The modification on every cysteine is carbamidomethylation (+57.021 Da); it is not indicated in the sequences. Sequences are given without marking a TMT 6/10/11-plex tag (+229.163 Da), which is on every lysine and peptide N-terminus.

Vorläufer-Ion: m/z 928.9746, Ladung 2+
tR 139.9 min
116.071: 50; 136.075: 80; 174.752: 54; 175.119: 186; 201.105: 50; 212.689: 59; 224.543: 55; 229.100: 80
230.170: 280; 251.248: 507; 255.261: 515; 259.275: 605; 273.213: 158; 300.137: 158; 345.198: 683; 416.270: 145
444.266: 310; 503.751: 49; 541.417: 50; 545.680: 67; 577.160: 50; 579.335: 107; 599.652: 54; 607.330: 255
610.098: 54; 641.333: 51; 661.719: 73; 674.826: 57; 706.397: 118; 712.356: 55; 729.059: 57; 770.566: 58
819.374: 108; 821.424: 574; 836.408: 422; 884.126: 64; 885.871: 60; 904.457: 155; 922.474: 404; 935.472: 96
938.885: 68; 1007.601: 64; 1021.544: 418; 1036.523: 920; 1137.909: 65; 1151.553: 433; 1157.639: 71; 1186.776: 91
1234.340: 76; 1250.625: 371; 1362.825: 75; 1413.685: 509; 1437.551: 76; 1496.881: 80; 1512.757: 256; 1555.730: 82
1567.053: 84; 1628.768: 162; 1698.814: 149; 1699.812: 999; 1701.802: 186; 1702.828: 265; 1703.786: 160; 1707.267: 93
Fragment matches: y(1) +R (175.12), y(8) (836.41), y(9) +V (935.47), y(10) +T (1036.52), y(11) +D (1151.55), y(12) +V (1250.63), y(13) +Y (1413.69), y(14) +V (1512.76), b(1) +D (345.20), b(2) +V (444.27), b(3) +Y (607.33), b(4) +V (706.40), b(5) +D (821.42), b(6) +T (922.47), b(7) +V (1021.54), b(6)-18 (904.46), a(2) (416.27), a(3) (579.34), PM-28 internal (201.11), PM internal (229.10), PMA internal (300.14), immonium Y (136.08), cleaved tag (230.17)
Proposed sequence: DVYVDTVPMAYGAAR (near certain, 99%)
Chemical formula: C80[13C]4H130N19[15N]O25S
Theoretical neutral mass: 1855.9341 Da
Mass error: +0.3 ppm
Cleavages seen: 8 of 14
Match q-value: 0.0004
Organism: Mytilus galloprovincialis
Measured neutral mass: 1855.935 Da

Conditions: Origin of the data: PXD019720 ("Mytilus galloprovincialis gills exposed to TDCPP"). The specimen is from Mytilus galloprovincialis. Recorded for this sample: run type: fraction series; material: gills; mixed conditions: control, solvent control (acetone) and TDCPP 10 µg/L at 7 and 28 days; extract: high pH reversed-phase peptide fraction; fraction: fraction 3. The peptides come from proteins digested with trypsin. The instrument in this experiment was LTQ Orbitrap Elite.